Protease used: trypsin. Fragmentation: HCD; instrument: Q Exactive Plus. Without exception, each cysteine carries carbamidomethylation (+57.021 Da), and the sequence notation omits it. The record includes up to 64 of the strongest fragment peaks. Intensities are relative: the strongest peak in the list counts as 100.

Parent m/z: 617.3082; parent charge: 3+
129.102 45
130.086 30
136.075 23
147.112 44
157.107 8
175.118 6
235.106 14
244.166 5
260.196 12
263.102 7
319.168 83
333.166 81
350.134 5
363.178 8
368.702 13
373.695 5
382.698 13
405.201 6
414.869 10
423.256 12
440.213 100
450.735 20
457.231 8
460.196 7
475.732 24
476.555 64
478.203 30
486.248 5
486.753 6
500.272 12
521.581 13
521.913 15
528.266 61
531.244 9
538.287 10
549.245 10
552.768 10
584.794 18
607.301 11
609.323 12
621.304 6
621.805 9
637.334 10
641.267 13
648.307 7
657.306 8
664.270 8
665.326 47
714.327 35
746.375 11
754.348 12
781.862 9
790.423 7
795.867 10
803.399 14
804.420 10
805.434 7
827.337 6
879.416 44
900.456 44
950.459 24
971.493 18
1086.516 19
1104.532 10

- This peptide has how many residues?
  It has 16 residues.

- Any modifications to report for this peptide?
  None.

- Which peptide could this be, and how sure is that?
  RHYAHVDAPGHADYIK
Probability correct: 0.99

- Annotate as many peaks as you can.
  y1	147.112
y2	260.196
y3	423.256
y4	538.287
y5	609.323
y6	746.375
y6++	373.695
y7	803.399
y8	900.456
y8++	450.735
y9	971.493
y9++	486.248
y10	1086.516
b3	457.231
b4	528.266
b5	665.326
b5++	333.166
b6++	382.698
b7	879.416
b7++	440.213
b8	950.459
b8++	475.732
b10	1104.532
b10++	552.768
b11++	621.304
b13++	714.327
b14++	795.867
y1-H2O	129.102
y1-NH3	130.086
b5-NH3	648.307
a4	500.272
a5	637.334
internal YA	235.106
internal ADY	350.134
internal APGH	363.178
internal PGHAD	478.203
internal PGHADY	641.267
imm. Y	136.075
y9++ isotope	486.753
b11++ isotope	621.805

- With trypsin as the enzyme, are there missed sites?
  1: after R1.

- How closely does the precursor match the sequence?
  Calculated m/z 617.3079 implies an error of +0.4 ppm.